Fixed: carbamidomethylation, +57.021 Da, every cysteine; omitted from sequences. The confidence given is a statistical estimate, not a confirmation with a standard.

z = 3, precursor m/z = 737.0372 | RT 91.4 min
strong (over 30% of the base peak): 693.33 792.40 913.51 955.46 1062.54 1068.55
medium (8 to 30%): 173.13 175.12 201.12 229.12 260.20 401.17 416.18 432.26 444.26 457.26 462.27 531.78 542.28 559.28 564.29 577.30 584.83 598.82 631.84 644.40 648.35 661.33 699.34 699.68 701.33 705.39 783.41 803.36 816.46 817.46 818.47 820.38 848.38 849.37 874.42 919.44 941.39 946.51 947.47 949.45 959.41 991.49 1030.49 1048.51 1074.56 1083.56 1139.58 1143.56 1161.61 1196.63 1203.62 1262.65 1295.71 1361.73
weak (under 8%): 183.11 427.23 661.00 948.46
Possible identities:
  IDGDKDGFVTVDELKDW(+15.99)IK - good
Share of listed intensity explained: 39%
Cleavages seen: 13 of 18
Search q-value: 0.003
Protein: Calumenin (CALU, O43852)
Protein positions: 80-98
Stretches of unproven order: G3-D4, K5-D6, G7-F8, D12-E13, I18-K19
Peak identities: a2 at 201.12 | b2 at 229.12 | y2 at 260.20 | b4 at 401.17 | b8-NH3^2 at 416.18 | y3-H2O at 444.26 | y3 at 462.27 | y8^2 at 531.78 | y4-H2O at 559.28 | y4 at 577.30 | y10^2 at 631.84 | y17^3 at 661.00 | y17^3 13C at 661.33 | y18^3 at 699.34 | y18^3 13C at 699.68 | y5 at 705.39 | y13^2 at 783.41 | y6 at 818.47 | a8 at 820.38 | b8 at 848.38 | b16^2 at 874.42 | b10-H2O at 1030.49 | b10 at 1048.51 | y8 at 1062.54 | y9 at 1161.61 | y10 at 1262.65 | y11 at 1361.73

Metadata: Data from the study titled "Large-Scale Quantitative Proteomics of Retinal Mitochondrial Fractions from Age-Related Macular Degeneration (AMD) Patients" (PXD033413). The sample comes from Homo sapiens. Proteolysis was carried out with trypsin. The spectra were recorded on Orbitrap Fusion Lumos.